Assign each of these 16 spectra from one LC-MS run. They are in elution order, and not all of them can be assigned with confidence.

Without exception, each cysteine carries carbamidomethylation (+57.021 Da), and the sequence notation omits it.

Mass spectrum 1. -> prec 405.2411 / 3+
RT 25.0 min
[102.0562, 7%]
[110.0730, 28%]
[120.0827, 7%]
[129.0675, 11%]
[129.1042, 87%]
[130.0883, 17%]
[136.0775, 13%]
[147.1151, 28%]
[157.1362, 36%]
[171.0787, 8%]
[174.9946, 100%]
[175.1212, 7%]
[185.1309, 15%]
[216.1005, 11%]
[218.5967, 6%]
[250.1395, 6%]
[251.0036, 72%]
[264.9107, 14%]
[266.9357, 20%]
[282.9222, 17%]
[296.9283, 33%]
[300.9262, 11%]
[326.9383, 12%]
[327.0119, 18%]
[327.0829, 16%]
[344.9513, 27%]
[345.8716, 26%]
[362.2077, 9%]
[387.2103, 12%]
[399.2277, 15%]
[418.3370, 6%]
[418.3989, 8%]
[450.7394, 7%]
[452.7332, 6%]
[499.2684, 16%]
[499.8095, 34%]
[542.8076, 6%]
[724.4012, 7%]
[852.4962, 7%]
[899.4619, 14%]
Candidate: KALASELHTNK isolated at M+2 - fair
Assignments: [(147.1151, "y1"), (362.2077, "y3"), (499.2684, "y4"), (250.1395, "y4++"), (899.4619, "y8"), (129.1042, "y1-H2O"), (130.0883, "y1-NH3"), (102.0562, "Imm-E"), (110.0730, "Imm-H")]

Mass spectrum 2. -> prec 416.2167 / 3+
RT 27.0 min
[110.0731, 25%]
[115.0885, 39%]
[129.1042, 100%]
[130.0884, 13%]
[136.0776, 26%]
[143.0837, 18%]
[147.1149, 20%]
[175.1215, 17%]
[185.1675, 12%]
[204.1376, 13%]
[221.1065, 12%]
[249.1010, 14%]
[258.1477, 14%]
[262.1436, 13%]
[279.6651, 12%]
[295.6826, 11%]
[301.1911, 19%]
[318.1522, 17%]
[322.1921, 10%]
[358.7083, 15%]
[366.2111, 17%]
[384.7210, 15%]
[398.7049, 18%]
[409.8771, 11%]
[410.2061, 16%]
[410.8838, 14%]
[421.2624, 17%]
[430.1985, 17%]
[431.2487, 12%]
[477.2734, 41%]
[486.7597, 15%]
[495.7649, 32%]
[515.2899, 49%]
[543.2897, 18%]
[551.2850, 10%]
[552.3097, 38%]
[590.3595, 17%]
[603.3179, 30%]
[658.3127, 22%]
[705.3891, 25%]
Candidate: QHYTGTHVFR isolated at M+1 - tentative
Assignments: [(175.1215, "y1"), (322.1921, "y2"), (421.2624, "y3"), (279.6651, "y4++"), (249.1010, "b2-NH3"), (409.8771, "precursor-H2O+++"), (410.2061, "precursor-NH3+++"), (110.0731, "Imm-H"), (136.0776, "Imm-Y")]

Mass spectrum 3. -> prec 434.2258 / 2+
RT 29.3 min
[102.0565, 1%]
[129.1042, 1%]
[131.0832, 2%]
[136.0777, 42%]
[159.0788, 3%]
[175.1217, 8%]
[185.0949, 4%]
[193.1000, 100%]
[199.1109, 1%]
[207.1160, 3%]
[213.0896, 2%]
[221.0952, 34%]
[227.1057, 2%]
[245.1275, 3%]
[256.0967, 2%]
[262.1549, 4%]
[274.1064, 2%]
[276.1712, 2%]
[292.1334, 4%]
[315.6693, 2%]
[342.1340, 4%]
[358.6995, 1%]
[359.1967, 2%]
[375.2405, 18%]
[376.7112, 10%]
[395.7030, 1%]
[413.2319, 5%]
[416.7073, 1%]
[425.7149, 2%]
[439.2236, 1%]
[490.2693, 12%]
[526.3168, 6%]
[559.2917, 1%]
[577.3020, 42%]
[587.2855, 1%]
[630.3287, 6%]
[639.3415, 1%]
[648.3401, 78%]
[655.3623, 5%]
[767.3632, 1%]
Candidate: DPEIHTR - good
Assignments: [(175.1217, "y1"), (276.1712, "y2"), (413.2319, "y3"), (526.3168, "y4"), (655.3623, "y5"), (376.7112, "y6++"), (213.0896, "b2"), (342.1340, "b3"), (185.0949, "a2"), (425.7149, "precursor-NH3++"), (102.0565, "Imm-E")]

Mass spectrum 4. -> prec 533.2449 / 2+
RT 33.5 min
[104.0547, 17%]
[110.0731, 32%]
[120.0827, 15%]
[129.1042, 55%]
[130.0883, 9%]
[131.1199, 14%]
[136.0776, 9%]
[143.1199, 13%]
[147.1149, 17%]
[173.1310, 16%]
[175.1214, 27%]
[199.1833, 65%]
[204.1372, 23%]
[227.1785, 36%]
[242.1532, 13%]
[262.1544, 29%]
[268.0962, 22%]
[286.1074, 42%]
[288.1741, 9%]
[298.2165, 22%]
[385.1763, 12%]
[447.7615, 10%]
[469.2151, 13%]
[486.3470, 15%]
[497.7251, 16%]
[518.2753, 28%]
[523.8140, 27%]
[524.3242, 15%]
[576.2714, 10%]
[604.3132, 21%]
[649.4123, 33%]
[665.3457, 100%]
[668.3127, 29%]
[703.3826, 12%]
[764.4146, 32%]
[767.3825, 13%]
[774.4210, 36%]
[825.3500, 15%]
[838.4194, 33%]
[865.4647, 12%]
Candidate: AGMT[Dehydrated]FEQDGK - speculative
Assignments: [(147.1149, "y1"), (204.1372, "y2"), (576.2714, "y5"), (469.2151, "y8++"), (497.7251, "y9++"), (129.1042, "y1-H2O"), (130.0883, "y1-NH3"), (104.0547, "Imm-M"), (120.0827, "Imm-F")]

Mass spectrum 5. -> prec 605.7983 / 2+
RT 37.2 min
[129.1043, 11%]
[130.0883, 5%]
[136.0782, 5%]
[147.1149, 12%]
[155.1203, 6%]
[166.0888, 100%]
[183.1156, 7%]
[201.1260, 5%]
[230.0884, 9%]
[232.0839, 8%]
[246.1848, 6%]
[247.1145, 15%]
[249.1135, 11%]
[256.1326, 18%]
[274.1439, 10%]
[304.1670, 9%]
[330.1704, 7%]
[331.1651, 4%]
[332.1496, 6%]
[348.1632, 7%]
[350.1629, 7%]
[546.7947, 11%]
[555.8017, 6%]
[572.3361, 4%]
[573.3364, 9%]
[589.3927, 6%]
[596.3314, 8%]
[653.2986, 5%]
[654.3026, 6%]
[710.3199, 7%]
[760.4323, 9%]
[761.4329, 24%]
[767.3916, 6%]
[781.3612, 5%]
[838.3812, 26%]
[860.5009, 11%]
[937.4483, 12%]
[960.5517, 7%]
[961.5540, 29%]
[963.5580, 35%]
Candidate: SSVVGASGFDER - good
Assignments: [(304.1670, "y2"), (710.3199, "y6"), (781.3612, "y7"), (838.3812, "y8"), (937.4483, "y9"), (274.1439, "b3"), (256.1326, "b3-H2O")]

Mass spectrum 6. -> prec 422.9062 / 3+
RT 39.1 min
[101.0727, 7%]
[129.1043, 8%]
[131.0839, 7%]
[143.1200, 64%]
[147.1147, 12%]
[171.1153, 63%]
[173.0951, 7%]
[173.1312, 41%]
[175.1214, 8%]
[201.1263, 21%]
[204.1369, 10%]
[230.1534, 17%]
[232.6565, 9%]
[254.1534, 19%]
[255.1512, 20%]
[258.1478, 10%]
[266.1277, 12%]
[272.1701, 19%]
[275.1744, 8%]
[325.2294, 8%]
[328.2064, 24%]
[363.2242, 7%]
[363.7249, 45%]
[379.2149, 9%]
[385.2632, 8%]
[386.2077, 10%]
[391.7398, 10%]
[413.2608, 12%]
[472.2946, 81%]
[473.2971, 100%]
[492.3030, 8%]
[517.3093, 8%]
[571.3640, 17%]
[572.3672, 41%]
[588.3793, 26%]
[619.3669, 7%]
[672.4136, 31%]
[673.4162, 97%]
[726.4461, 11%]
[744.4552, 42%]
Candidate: AGHILEQLEQK isolated at M+1 - speculative
Assignments: [(147.1147, "y1"), (275.1744, "y2"), (266.1277, "b3"), (379.2149, "b4"), (258.1478, "y2-NH3"), (386.2077, "y3-H2O"), (101.0727, "a2")]

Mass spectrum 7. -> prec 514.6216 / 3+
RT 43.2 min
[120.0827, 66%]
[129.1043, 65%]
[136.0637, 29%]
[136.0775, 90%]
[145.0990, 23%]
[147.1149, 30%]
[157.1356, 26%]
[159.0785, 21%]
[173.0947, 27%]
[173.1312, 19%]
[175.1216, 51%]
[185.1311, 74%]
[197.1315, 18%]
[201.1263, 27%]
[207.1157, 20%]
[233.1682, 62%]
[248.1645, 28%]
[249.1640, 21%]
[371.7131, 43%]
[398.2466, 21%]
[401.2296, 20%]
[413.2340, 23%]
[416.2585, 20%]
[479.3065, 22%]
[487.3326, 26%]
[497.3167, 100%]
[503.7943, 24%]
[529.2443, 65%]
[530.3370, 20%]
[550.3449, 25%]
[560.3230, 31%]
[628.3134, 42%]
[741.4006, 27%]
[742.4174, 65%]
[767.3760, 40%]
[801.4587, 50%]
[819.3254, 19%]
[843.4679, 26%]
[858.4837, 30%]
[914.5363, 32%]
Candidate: ERNEVLLTD[Dehydrated]TTLR - speculative or ERNEVLLT[Dehydrated]DTTLR - speculative or ERNEVLLTDT[Dehydrated]TLR - speculative or ERNEVLLTDTT[Dehydrated]LR - speculative
Same sequence; the site is what is uncertain.
Assignments for the leading candidate: [(175.1216, "y1"), (801.4587, "y7"), (401.2296, "y7++"), (914.5363, "y8"), (529.2443, "b4"), (628.3134, "b5"), (741.4006, "b6")]

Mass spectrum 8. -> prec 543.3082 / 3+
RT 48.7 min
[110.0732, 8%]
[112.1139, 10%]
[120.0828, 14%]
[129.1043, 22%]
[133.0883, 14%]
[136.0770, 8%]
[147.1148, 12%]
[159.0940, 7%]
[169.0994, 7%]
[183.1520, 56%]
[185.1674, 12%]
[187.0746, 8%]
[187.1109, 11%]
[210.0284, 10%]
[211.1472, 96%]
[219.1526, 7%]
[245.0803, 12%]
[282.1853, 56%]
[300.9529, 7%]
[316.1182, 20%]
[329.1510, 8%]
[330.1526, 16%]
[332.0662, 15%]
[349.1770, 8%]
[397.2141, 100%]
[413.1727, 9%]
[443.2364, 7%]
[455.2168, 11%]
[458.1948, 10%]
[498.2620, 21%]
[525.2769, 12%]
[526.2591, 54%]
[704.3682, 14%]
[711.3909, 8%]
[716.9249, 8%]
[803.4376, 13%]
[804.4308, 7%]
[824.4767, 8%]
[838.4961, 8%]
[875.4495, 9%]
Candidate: WEKVPAIVNQLSDK isolated at M+1 - good
Assignments: [(147.1148, "y1"), (349.1770, "y3"), (704.3682, "y6"), (803.4376, "y7"), (711.3909, "b6"), (824.4767, "b7"), (129.1043, "y1-H2O"), (159.0940, "Imm-W")]

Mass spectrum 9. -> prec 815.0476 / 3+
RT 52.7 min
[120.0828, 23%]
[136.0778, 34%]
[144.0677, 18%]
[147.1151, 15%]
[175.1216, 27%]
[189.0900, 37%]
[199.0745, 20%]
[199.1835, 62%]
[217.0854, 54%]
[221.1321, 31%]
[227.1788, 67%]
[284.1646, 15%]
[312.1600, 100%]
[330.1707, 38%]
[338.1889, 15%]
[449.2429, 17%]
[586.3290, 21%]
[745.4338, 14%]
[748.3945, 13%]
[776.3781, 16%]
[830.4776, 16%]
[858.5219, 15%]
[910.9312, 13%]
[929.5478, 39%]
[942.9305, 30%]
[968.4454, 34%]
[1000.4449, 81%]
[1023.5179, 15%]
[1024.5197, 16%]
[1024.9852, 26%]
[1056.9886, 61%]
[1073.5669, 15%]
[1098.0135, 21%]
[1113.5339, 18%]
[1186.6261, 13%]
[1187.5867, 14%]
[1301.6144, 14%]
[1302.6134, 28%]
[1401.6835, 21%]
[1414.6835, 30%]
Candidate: unknown

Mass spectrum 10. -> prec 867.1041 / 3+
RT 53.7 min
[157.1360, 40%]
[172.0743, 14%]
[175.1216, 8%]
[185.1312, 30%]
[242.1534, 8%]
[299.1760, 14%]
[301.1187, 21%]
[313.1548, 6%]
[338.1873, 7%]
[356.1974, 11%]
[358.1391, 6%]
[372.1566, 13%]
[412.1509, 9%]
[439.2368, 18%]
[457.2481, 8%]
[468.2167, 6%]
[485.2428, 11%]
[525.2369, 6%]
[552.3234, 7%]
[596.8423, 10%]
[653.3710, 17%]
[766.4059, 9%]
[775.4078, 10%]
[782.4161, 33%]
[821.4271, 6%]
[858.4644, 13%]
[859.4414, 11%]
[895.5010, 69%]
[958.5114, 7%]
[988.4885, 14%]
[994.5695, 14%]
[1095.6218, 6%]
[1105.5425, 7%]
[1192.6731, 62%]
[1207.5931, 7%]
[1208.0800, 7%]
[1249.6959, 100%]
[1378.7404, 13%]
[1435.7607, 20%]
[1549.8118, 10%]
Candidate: ALGFSFPDNAEKEAYVEVDQGGVR isolated at M+1 - good
Assignments: [(175.1216, "y1"), (859.4414, "y8"), (958.5114, "y9"), (988.4885, "y18++"), (1105.5425, "y20++"), (1207.5931, "y22++"), (185.1312, "b2"), (242.1534, "b3"), (157.1360, "a2")]

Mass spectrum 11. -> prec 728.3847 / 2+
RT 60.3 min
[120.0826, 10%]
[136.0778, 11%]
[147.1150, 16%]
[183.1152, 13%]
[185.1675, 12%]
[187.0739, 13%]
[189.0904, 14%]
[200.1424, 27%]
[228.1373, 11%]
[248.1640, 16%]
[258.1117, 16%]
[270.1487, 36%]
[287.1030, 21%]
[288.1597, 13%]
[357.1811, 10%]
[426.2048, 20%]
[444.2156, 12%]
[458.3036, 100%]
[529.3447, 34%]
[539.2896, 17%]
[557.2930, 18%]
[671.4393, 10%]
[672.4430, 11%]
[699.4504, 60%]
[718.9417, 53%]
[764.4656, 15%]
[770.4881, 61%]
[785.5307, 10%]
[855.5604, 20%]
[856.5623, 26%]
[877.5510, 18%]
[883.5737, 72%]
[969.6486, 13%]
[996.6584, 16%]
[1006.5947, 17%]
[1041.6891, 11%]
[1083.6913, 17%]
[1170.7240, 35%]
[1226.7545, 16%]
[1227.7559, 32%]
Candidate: N[Deamidated]GNYELYEVLIK - tentative or NGN[Deamidated]YELYEVLIK - speculative
Same sequence; the site is what is uncertain.
Assignments for the leading candidate: [(147.1150, "y1"), (764.4656, "y6"), (877.5510, "y7"), (1006.5947, "y8"), (287.1030, "b3"), (136.0778, "Imm-Y")]

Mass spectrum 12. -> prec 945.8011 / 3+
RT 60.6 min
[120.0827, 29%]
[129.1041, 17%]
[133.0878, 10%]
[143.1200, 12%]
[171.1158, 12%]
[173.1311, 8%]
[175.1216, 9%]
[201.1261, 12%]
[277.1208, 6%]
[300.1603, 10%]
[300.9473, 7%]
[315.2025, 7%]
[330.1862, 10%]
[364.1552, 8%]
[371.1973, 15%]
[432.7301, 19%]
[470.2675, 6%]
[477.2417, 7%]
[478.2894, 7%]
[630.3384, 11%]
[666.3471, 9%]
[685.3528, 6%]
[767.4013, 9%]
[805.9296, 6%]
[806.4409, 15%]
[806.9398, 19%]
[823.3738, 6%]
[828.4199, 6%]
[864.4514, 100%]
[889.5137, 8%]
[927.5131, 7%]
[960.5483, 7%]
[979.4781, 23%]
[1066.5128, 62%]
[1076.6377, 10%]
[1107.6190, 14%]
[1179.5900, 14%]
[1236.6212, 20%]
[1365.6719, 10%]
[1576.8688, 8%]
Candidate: ISFESCVFKVDGVEGISDPTGMFGVR isolated at M+2 - good
Assignments: [(175.1216, "y1"), (478.2894, "y4"), (666.3471, "y6"), (767.4013, "y7"), (864.4514, "y8"), (432.7301, "y8++"), (979.4781, "y9"), (1066.5128, "y10"), (1179.5900, "y11"), (1236.6212, "y12"), (1365.6719, "y13"), (201.1261, "b2"), (477.2417, "b4"), (823.3738, "b7"), (330.1862, "b3-H2O"), (173.1311, "a2"), (143.1200, "GI-CO internal"), (171.1158, "GI internal"), (277.1208, "FE internal"), (300.1603, "EGI internal"), (364.1552, "SFE internal"), (371.1973, "VDGV internal"), (120.0827, "Imm-F")]

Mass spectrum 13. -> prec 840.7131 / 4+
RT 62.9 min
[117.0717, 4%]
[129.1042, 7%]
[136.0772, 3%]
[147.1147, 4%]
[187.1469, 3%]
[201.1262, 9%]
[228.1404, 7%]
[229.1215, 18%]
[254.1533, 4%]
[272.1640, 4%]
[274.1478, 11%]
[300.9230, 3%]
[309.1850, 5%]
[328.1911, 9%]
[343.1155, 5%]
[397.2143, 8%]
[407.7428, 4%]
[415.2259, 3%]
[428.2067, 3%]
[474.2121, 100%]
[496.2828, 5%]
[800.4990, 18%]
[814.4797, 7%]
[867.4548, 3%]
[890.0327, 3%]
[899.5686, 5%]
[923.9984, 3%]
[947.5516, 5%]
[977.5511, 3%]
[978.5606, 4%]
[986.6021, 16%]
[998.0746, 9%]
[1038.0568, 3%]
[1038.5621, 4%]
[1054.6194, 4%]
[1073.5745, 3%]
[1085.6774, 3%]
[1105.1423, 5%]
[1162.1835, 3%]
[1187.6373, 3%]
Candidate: LSALMDNYELTLTDALERPALTLPIEEAKK isolated at M+1 - fair or LSALMDN[Deamidated]YELTLTDALERPALTLPIEEAKK - speculative
Either deamidation, or the instrument picked a heavier isotope.
Assignments for the leading candidate: [(147.1147, "y1"), (814.4797, "y7"), (407.7428, "y7++"), (890.0327, "y16++"), (947.5516, "y17++"), (998.0746, "y18++"), (1054.6194, "y19++"), (1105.1423, "y20++"), (201.1262, "b2"), (272.1640, "b3"), (129.1042, "y1-H2O"), (254.1533, "b3-H2O"), (136.0772, "Imm-Y")]

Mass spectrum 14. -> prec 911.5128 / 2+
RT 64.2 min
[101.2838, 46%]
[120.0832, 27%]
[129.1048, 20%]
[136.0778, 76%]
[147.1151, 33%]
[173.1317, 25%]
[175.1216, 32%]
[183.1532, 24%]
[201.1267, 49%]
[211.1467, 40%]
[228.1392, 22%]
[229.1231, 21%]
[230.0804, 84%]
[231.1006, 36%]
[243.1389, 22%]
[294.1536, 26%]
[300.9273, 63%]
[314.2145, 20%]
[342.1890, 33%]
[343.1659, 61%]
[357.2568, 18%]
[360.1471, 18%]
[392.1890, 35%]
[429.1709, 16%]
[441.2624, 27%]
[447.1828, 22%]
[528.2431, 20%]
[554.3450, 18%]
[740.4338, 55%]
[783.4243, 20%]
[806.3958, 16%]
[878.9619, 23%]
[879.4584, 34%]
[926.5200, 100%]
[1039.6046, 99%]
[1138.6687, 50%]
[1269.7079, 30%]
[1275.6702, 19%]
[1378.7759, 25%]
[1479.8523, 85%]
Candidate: NDIPLMVLGNGSN[Ammonia-loss]LIIR - speculative or NDIPLMVLGN[Ammonia-loss]GSNLIIR - speculative
Same sequence; the site is what is uncertain.
Assignments for the leading candidate: [(175.1216, "y1"), (926.5200, "y9"), (1039.6046, "y10"), (1138.6687, "y11"), (1269.7079, "y12"), (1479.8523, "y14"), (740.4338, "y14++"), (230.0804, "b2"), (343.1659, "b3"), (783.4243, "b7"), (183.1532, "IP-CO internal"), (201.1267, "DI-CO internal"), (211.1467, "IP internal"), (229.1231, "DI internal"), (342.1890, "PLM internal"), (441.2624, "PLMV internal"), (554.3450, "PLMVL internal")]

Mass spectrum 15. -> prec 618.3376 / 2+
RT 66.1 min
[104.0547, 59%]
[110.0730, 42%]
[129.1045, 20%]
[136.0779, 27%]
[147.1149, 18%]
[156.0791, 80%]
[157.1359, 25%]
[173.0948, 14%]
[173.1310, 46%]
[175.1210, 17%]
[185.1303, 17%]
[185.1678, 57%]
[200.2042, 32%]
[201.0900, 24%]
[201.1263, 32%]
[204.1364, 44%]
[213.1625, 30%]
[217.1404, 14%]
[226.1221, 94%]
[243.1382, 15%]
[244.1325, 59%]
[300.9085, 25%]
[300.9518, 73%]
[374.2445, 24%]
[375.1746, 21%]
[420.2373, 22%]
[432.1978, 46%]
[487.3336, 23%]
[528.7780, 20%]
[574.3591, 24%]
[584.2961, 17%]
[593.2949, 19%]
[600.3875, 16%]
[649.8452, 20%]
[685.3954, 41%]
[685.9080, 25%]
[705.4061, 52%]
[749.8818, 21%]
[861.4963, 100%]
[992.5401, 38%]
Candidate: [Carbamyl]-SIMGVMSLGIGK - good
Assignments: [(147.1149, "y1"), (204.1364, "y2"), (374.2445, "y4"), (487.3336, "y5"), (574.3591, "y6"), (705.4061, "y7"), (861.4963, "y9"), (992.5401, "y10"), (244.1325, "b2"), (375.1746, "b3"), (432.1978, "b4"), (129.1045, "y1-H2O"), (226.1221, "b2-H2O"), (173.1310, "SL-CO internal"), (201.1263, "SL internal"), (104.0547, "Imm-M")]

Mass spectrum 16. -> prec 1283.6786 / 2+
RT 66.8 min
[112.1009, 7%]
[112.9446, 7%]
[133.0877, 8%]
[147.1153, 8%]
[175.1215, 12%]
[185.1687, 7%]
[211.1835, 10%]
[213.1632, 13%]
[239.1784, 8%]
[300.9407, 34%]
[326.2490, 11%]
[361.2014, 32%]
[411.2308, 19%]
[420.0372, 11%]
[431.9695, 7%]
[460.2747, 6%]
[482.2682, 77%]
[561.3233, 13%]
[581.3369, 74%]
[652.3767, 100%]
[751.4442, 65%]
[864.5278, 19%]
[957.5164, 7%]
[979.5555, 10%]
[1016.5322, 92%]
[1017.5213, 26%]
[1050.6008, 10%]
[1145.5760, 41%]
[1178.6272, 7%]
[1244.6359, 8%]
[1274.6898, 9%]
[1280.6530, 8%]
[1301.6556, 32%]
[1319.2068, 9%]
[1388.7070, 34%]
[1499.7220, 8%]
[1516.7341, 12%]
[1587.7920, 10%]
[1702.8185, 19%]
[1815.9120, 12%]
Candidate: [Delta:H(2)C(2)]-VLDGAVAVLDAQSGVEPQTETVWR - good
Assignments: [(175.1215, "y1"), (361.2014, "y2"), (460.2747, "y3"), (561.3233, "y4"), (1016.5322, "y8"), (1145.5760, "y9"), (1244.6359, "y10"), (1301.6556, "y11"), (1388.7070, "y12"), (1516.7341, "y13"), (1587.7920, "y14"), (1702.8185, "y15"), (1815.9120, "y16"), (239.1784, "b2"), (411.2308, "b4"), (482.2682, "b5"), (581.3369, "b6"), (652.3767, "b7"), (751.4442, "b8"), (864.5278, "b9"), (979.5555, "b10"), (1050.6008, "b11"), (1499.7220, "y13-NH3"), (211.1835, "a2"), (1274.6898, "precursor-H2O++"), (185.1687, "VL-CO internal"), (213.1632, "VL internal")]

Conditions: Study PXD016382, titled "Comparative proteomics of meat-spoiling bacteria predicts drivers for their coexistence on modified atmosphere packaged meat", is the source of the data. Conditions of this sample: material: bacterial cells; medium: meat simulation medium; time: exponential growth phase. Cleaved with trypsin. Instrument = Q Exactive HF-X; fragmentation = HCD.